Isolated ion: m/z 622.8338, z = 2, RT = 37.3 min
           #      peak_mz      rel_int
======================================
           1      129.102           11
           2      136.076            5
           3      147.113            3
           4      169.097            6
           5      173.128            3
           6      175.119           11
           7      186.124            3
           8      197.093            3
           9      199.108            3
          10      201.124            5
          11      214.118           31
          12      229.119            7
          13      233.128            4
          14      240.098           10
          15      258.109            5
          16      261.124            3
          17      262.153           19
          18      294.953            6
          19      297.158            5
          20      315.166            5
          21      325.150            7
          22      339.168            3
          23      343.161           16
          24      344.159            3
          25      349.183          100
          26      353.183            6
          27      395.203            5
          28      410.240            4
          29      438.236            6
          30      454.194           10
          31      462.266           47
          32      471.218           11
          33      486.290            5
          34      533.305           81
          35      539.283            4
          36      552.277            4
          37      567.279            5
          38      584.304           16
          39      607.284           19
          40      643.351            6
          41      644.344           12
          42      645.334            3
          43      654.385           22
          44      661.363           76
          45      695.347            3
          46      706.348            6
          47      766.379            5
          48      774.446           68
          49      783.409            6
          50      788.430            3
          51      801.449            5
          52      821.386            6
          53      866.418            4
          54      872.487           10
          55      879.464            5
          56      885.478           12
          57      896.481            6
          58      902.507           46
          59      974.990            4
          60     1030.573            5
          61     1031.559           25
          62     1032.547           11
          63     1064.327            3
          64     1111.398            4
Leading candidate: GGVEQLQALSSR, 0.99
Mods: none
Chemical formula: C51H89N17O19
Monoisotopic mass: 1243.6521 Da
Error: +0.8 ppm
Interpreted peaks: 349.183 is y3; 533.305 is y5; 661.363 is y6; 774.446 is y7; 462.266 is y4; 902.507 is y8; 214.118 is b3; 262.153 is y2; 584.304 is b6; 343.161 is b4; 885.478 is y8-NH3; 175.119 is y1; 471.218 is b5; 454.194 is b5-NH3; 240.098 is int EQ-H2O; 325.150 is b4-H2O; 229.119 is int VE; 643.351 is y6-H2O; 896.481 is b9; 315.166 is a4; 567.279 is b6-NH3; 201.124 is int LS; 766.379 is b8-NH3; 879.464 is b9-NH3; 258.109 is int EQ; 173.128 is int LS-CO; 186.124 is a3

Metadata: Sample from Homo sapiens. Fragmentation method: HCD.